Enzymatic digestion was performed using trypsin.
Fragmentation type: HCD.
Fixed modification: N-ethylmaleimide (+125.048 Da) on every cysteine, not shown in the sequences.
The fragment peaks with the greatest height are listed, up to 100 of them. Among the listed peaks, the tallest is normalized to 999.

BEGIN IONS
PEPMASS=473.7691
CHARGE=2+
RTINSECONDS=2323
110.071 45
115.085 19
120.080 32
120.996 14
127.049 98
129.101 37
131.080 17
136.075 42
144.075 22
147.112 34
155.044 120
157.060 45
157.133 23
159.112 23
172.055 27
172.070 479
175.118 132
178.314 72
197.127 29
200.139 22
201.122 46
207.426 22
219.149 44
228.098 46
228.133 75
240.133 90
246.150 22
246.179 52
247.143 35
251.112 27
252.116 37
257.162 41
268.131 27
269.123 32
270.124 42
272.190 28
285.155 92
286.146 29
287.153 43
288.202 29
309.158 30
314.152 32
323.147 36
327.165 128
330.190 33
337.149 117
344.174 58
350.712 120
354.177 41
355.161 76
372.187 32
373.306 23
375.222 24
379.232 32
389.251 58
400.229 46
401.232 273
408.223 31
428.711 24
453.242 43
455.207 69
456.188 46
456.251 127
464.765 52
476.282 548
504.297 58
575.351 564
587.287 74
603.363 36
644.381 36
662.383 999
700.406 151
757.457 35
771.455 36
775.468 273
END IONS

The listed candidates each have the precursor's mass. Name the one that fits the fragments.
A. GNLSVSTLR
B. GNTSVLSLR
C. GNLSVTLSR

Choice A, GNLSVSTLR. b and y ions matched: 10 for A, 4 for B and 8 for C.

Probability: 0.99
Peak annotations: 175.118 -> y1, 288.202 -> y2, 389.251 -> y3, 476.282 -> y4, 575.351 -> y5, 662.383 -> y6, 775.468 -> y7, 172.070 -> b2, 285.155 -> b3, 372.187 -> b4, 757.457 -> y7-H2O, 379.232 -> y7-H2O^2, 155.044 -> b2-NH3, 268.131 -> b3-NH3, 354.177 -> b4-H2O, 355.161 -> b4-NH3, 453.242 -> b5-H2O, 144.075 -> a2, 257.162 -> a3, 464.765 -> p-H2O^2, 200.139 -> internal NL-CO, 201.122 -> internal LS, 228.133 -> internal NL